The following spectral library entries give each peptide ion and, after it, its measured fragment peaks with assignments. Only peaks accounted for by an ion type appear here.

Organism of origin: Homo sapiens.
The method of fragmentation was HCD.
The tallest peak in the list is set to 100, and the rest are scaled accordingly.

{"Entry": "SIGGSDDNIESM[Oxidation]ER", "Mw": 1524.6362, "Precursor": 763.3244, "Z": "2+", "peak_list": [[173.13, 100, "a2"], [175.12, 10, "y1"], [201.12, 30, "b2"], [202.08, 3, "int(GGS)"], [258.14, 3, "b3"], [304.16, 9, "y2"], [315.17, 4, "b4"], [317.11, 4, "int(GGSD)"], [432.13, 5, "int(SDDN)"], [451.20, 5, "y3"], [474.23, 10, "y4-CH4SO"], [538.23, 29, "y4"], [603.27, 18, "y5-CH4SO"], [649.26, 5, "y5-H2O"], [654.27, 4, "y12-H2O^2+"], [663.27, 13, "y12^2+"], [667.27, 62, "y5"], [716.36, 4, "y6-CH4SO"], [780.36, 21, "y6"], [830.40, 4, "y7-CH4SO"], [877.38, 3, "y7-NH3"], [894.40, 16, "y7"], [1009.43, 14, "y8"], [1060.45, 4, "y9-CH4SO"], [1124.45, 11, "y9"], [1147.48, 5, "y10-CH4SO"], [1211.47, 13, "y10"], [1325.53, 49, "y12"]]}
Chance of being right: 99%

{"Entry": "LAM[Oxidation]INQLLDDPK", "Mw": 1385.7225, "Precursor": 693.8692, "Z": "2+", "peak_list": [[129.10, 11, "y1-H2O"], [130.09, 3, "y1-NH3"], [147.11, 11, "y1"], [157.13, 12, "a2"], [185.13, 14, "b2"], [201.12, 2, "int(LD-CO)"], [219.08, 11, "int(AM[Oxidation])"], [226.15, 12, "y2-H2O"], [229.12, 2, "int(LD)"], [233.13, 18, "int(M[Oxidation]I-CO)"], [243.11, 9, "int(NQ)"], [244.17, 100, "y2"], [261.13, 2, "int(M[Oxidation]I)"], [268.17, 4, "b3-CH4SO"], [332.16, 34, "b3"], [356.19, 11, "int(INQ)"], [359.19, 4, "y3"], [375.17, 3, "int(M[Oxidation]IN)"], [445.25, 3, "b4"], [469.28, 8, "int(INQL)"], [474.22, 14, "y4"], [503.23, 3, "int(M[Oxidation]INQ)"], [559.30, 3, "b5"], [569.81, 4, "y10-CH4SO^2+"], [587.30, 23, "y5"], [601.80, 2, "y10^2+"], [661.87, 10, "precursor-CH4SO^2+"], [670.33, 4, "b6-NH3"], [687.35, 4, "b6"], [700.39, 17, "y6"], [800.44, 3, "b7"], [810.42, 3, "y7-H2O"], [828.45, 13, "y7"], [925.46, 4, "y8-NH3"], [942.49, 52, "y8"], [1055.57, 28, "y9"], [1079.57, 4, "b10-CH4SO"], [1138.62, 8, "y10-CH4SO"], [1202.61, 3, "y10"]]}
Chance of being right: 99%

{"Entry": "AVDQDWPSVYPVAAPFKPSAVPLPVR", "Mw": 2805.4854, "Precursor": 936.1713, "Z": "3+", "peak_list": [[120.08, 13, "imm. F"], [136.08, 17, "imm. Y"], [143.12, 58, "a2"], [159.09, 31, "imm. W"], [171.11, 46, "b2"], [175.12, 12, "y1"], [266.15, 48, "int(PSV-H2O)"], [268.17, 39, "int(PVA)"], [284.16, 54, "int(PSV)"], [286.14, 19, "b3"], [339.20, 31, "int(PVAA)"], [354.21, 9, "y3-NH3"], [359.12, 90, "int(DQD)"], [360.19, 9, "int(VYP)"], [371.24, 10, "y3"], [373.22, 24, "int(PFK)"], [431.23, 10, "int(YPVA)"], [447.22, 25, "int(PSVY)"], [458.19, 11, "int(VDQD)"], [529.23, 24, "b5"], [581.38, 29, "y5"], [715.31, 12, "b6"], [823.49, 46, "y16^2+"], [824.00, 53, "y16^2+ isotope"], [905.03, 18, "y17^2+"], [905.52, 27, "y17^2+ isotope"], [1046.61, 29, "y20^2+"], [1063.66, 9, "y10"], [1307.78, 100, "y12"], [1378.83, 28, "y13"], [1449.86, 19, "y14"], [1645.99, 34, "y16"], [1646.98, 40, "y16 isotope"]]}
Chance of being right: 99%

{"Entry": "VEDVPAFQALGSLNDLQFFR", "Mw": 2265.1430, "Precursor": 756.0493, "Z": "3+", "peak_list": [[101.07, 12, "imm. Q"], [120.08, 57, "imm. F"], [169.10, 18, "int(PA)"], [175.12, 24, "y1"], [201.12, 44, "a2"], [229.12, 39, "b2"], [276.13, 22, "int(FQ)"], [316.16, 11, "int(PAF)"], [322.19, 13, "y2"], [344.14, 62, "b3"], [443.21, 21, "b4"], [444.23, 24, "int(PAFQ)"], [469.25, 17, "y3"], [515.26, 25, "int(PAFQA)"], [597.32, 24, "y4"], [611.31, 32, "b6"], [710.40, 22, "y5"], [939.47, 67, "y7"], [1052.57, 29, "y8"], [1127.59, 20, "b11"], [1196.60, 100, "y10"]]}
Chance of being right: 99%